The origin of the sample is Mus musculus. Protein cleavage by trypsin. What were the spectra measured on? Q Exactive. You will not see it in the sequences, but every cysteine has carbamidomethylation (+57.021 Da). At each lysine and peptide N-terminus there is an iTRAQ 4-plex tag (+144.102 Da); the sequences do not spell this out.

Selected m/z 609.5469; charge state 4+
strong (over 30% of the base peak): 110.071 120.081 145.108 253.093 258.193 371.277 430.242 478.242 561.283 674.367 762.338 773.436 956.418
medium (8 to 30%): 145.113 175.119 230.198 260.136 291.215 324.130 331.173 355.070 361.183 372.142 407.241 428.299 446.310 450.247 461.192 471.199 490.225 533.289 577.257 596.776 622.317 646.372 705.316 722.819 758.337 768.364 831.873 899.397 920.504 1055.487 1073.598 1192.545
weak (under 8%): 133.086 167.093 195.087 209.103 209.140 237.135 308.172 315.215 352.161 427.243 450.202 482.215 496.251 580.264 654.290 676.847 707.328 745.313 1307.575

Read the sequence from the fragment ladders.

The precursor, m/z 609.5469 with charge state 4+, has neutral mass 2434.158 Da.

Take water plus a proton (19.018) as the start and read the y series from the C-terminus:
y1 175.119: +156.101 = R
y? 361.183: +186.064 = maybe W, or A + D, or E + G; order not shown
y? 490.225: +129.042 = E
y? 577.257: +87.032 = S
y? 705.316: +128.059 = Q
y? 762.338: +57.022 = G
y? 899.397: +137.059 = H
y? 956.418: +57.021 = G
y? 1055.487: +99.069 = V
y? 1192.545: +137.058 = H
y? 1307.575: +115.030 = D
MH+ - last y ion: 1127.59 = an unread stretch

Reading from the N-terminal end, the b series starts at a proton (1.007):
b2 315.215: +314.208 = maybe A + V, or G + L/I, after taking off the terminal +144.10; order not shown
b3 430.242: +115.027 = D
b4 561.283: +131.041 = M
b5 674.367: +113.084 = L/I
b6 773.436: +99.069 = V
b7 920.504: +147.068 = F

Across the two ladders, b 920.504 to the complement of y 1307.575: 208.09 = maybe A + H; order not shown

Sequence with mass gaps: [314.208]DMLVF[208.09]DHVGHGQSE[186.064]R. L = Leu or Ile.

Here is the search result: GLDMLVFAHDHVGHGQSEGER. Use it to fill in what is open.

[iTRAQ4plex]-GL weighs 314.208, for the gap of 314.208.
AH weighs 208.096, for the gap of 208.09.
GE weighs 186.064, for the gap of 186.064.
Whole peptide: calculated 2434.157 Da, measured 2434.158.

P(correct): 98%
Assigned peaks: 175.119 (y1) | 361.183 (y3) | 490.225 (y4) | 577.257 (y5) | 705.316 (y6) | 762.338 (y7) | 899.397 (y8) | 450.202 (y8 2+) | 956.418 (y9) | 1055.487 (y10) | 1192.545 (y11) | 596.776 (y11 2+) | 1307.575 (y12) | 654.290 (y12 2+) | 722.819 (y13 2+) | 482.215 (y13 3+) | 758.337 (y14 2+) | 831.873 (y15 2+) | 315.215 (b2) | 430.242 (b3) | 561.283 (b4) | 674.367 (b5) | 773.436 (b6) | 920.504 (b7) | 622.317 (b10 2+) | 745.313 (y7-NH3) | 533.289 (a4) | 646.372 (a5) | 167.093 (int GH-CO) | 195.087 (int GH) | 209.103 (int AH) | 209.140 (int HV-CO) | 237.135 (int HV) | 253.093 (int HD) | 324.130 (int AHD) | 352.161 (int DHV) | 461.192 (int AHDH) | 471.199 (int FAHD) | 110.071 (Imm-H) | 120.081 (Imm-F) | 145.108 (intact tag)